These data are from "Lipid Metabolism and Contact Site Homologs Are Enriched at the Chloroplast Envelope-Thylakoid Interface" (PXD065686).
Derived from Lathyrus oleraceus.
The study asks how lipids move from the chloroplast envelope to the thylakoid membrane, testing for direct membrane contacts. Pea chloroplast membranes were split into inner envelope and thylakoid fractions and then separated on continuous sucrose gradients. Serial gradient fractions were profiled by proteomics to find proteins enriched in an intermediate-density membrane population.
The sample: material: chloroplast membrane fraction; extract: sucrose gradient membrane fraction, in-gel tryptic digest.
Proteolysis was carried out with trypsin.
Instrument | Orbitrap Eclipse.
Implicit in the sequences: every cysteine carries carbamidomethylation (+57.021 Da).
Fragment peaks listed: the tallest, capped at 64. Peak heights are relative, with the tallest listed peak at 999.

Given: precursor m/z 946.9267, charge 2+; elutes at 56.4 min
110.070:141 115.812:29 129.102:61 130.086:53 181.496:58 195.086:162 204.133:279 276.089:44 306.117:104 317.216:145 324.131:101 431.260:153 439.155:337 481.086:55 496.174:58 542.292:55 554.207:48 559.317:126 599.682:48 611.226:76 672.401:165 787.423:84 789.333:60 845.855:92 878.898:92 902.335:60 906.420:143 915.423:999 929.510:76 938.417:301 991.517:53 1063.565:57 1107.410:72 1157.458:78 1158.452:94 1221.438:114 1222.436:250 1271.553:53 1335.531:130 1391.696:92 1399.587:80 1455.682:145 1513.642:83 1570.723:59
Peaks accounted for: 204.133 = y2; 317.216 = y3; 431.260 = y4; 559.317 = y5; 672.401 = y6; 787.423 = y7; 991.517 = y9; 195.086 = b2; 324.131 = b3; 129.102 = y1-H2O; 130.086 = y1-NH3; 542.292 = y5-NH3; 306.117 = b3-H2O; 110.070 = H immonium
Suggested sequence: HGENGSTM(ox)AGFDIQNIGK picked at isotope +1
Probability: 85%
Not ruled out: anything else 15%
Modified residues: oxidation on M8
Chemical formula: C78H122N24O29S
Intensity explained: 30%